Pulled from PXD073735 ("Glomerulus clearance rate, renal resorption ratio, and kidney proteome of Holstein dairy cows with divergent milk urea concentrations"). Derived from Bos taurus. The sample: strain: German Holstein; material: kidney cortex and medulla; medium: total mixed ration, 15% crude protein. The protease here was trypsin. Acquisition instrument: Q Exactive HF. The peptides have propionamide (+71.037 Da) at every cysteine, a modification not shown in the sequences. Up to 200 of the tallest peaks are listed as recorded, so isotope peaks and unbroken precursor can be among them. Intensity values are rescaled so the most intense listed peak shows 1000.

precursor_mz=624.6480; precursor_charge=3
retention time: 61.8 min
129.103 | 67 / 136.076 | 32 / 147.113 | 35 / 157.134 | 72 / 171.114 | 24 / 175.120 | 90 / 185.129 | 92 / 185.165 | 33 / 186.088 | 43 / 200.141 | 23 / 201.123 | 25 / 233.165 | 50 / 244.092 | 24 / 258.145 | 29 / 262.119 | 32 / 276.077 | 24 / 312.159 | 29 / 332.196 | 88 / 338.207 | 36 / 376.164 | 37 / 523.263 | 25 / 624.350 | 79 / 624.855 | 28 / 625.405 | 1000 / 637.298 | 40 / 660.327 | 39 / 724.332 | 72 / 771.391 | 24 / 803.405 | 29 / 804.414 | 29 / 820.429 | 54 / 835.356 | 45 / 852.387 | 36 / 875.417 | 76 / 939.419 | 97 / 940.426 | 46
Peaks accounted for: y1-H2O (129.103), y1 (147.113), a2 (157.134), b2 (185.129), LS internal (201.123), y2-NH3 (258.145), FN internal (262.119), b3 (332.196), FNN internal (376.164), y4 (523.263), y5 (637.298), y6 (724.332), b7-NH3 (803.405), b7-NH3 iso1 (804.414), b7 (820.429), y7-NH3 (835.356), y7 (852.387), y8-CH4SO (875.417), y8 (939.419), y8 iso1 (940.426)
Best candidate: IAFIFNNLSQSNM[Oxidation]TQK
Confidence: 99%
PTMs: oxidation on M13
Chemical formula: C82H130N22O26S
Monoisotopic mass: 1870.9247 Da
Share of listed intensity explained: 39%
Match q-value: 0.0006
Protein's organism: Bos taurus
Order not shown by the fragments: I1-A2, I4-N7, M13-Q15